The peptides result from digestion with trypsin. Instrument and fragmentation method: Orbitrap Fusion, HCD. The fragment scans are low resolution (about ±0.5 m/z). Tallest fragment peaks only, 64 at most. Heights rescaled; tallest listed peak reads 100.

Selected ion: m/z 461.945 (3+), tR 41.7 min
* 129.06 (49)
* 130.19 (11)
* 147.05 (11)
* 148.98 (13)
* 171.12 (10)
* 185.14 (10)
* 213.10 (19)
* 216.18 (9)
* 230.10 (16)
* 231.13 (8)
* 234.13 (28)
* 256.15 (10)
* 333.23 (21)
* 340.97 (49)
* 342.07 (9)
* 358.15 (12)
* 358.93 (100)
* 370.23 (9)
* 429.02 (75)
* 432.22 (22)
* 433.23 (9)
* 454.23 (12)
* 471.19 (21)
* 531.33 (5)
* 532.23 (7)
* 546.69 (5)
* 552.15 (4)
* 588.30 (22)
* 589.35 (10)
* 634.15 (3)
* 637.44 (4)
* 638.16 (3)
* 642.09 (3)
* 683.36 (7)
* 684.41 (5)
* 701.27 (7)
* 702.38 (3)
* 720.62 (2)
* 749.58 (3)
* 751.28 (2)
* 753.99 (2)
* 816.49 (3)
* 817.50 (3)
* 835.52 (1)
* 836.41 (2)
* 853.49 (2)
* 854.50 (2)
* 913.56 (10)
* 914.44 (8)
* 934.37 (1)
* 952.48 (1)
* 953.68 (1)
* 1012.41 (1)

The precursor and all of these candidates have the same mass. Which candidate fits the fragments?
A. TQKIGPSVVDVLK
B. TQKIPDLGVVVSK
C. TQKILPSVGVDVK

TQKIPDLGVVVSK, choice B. Matched fragment ions of the b and y series: 9 for A, 18 for B and 8 for C.

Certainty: 99%
Fragment matches:
y1-H2O: 129.06
y1: 147.05
b2-NH3: 213.10
y2-H2O: 216.18
b2: 230.10
y2: 234.13
y3: 333.23
b3: 358.15
y4: 432.22
y4 M+1: 433.23
b4-NH3: 454.23
b4: 471.19
y5: 531.33
y6: 588.30
y6 M+1: 589.35
y12 2+: 642.09
b6: 683.36
y7: 701.27
y7 M+1: 702.38
y8: 816.49
b8: 853.49
y9: 913.56
b9: 952.48